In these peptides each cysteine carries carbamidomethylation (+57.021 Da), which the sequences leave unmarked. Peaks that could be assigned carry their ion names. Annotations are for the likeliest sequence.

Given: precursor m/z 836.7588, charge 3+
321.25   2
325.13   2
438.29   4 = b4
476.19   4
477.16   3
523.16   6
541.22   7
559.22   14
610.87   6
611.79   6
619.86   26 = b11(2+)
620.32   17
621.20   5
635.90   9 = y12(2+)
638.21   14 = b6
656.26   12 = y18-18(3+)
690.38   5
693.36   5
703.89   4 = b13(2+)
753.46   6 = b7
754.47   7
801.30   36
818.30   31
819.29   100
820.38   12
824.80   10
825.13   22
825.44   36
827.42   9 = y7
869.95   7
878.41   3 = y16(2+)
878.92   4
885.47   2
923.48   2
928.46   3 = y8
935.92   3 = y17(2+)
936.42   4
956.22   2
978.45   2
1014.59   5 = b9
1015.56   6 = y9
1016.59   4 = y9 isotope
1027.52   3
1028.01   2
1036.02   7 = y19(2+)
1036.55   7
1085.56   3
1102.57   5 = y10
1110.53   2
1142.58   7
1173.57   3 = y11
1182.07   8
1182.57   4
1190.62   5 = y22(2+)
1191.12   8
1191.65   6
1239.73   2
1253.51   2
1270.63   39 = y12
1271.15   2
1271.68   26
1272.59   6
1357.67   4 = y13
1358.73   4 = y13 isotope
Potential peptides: {"KPLVSIDFNHSPASSTYESSLTK": "99%"}
Modified residues: none | Formula: C111H174N28O38 | Calculated monoisotopic mass: 2507.2544 Da | Explained intensity: 28% | Bond coverage: 12 of 22 | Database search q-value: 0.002 | Protein match: Type I glyceraldehyde-3-phosphate dehydrogenase (BAE27_14765, A0A1E7YJ75) | Protein's organism: Acidithiobacillus caldus | Precursor neutral mass: 2507.255 Da | Specificity: one end was not made by the enzyme

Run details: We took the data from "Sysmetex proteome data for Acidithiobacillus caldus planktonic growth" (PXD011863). The sample was obtained from Acidithiobacillus caldus. Conditions of this sample: material: planktonic cells. The protease used was trypsin. Spectra from LTQ Orbitrap Elite. Fragment tolerance: 0.5 m/z.